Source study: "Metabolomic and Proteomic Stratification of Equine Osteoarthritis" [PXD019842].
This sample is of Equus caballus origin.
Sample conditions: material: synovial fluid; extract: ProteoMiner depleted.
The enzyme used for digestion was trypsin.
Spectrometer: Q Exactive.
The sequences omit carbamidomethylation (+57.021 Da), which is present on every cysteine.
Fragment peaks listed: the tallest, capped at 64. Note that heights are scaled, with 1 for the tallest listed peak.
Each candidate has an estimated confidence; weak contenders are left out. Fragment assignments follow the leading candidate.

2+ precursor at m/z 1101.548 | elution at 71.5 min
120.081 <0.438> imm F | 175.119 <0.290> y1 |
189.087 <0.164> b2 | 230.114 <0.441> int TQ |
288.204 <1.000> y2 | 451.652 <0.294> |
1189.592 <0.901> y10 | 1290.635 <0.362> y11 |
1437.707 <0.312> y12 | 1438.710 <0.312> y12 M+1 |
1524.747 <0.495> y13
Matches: {"TSTQFLSFTPTLICSDDLR": 0.90}
Monoisotopic mass: 2201.0674 Da | Share of listed intensity explained: 94% | Backbone bonds with an ion: 7 of 18 | Source protein: AP-2 complex subunit alpha (AP2A2, A0A9L0R5S8) | Residues the ladder does not order: T1-S2, T3-L6, P10-D17